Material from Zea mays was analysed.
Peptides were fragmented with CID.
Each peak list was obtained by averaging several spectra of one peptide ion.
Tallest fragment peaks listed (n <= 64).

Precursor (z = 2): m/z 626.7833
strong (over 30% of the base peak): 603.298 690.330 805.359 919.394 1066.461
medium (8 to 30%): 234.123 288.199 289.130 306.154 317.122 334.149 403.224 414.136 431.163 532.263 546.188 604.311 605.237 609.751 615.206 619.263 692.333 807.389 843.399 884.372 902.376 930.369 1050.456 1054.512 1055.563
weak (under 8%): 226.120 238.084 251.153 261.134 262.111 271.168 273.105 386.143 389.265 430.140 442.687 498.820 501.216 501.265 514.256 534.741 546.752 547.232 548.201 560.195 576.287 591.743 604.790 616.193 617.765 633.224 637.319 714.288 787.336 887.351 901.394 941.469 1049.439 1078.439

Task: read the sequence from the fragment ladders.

A precursor at m/z 626.7833 with charge 2+ means a neutral mass of 1251.552 Da.

The y series goes from the C-terminus, and its starting value is water plus a proton (19.018):
y2 288.199: +269.181 = a gap that could be L/I + R
y3 403.224: +115.025 = D
y4 532.263: +129.039 = E
y5 603.298: +71.035 = A
y6 690.330: +87.032 = S
y7 805.359: +115.029 = D
y8 919.394: +114.035 = N
y9 1066.461: +147.067 = F
Step from the final y ion to the whole peptide (MH+): 186.10 = W

The b series is read from the N-terminus and starts from a proton (1.007):
b2 334.149: +333.142 = a gap that could be F + W
b(n) 1078.439: +744.290 = an open gap
From the end of the b ladder to the whole peptide (MH+, less water): 156.11 = R

The complement of y 288.199 lies 113.07 from b 1078.439: L/I

The spectrum is assigned to WFNDSAEDIR, calculated mass 1251.552 Da. The ladders do not distinguish L from I.

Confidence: very strong
Annotated peaks:
- y8, 919.394
- y6, 690.330
- y9, 1066.461
- y5, 603.298
- y7, 805.359
- y8-NH3, 902.376
- b4-NH3, 546.188
- y2, 288.199
- b3-NH3, 431.163
- FN-CO internal, 234.123
- a2, 306.154
- y5 isotope, 604.311
- b2, 334.149
- y4, 532.263
- y3, 403.224
- y8-H2O, 901.394
- y7-H2O, 787.336
- precursor-H2O++, 617.765
- y4-H2O, 514.256
- b5-NH3, 633.224
- b9, 1078.439
- FN internal, 262.111
- y2-NH3, 271.168
- y9-NH3, 1049.439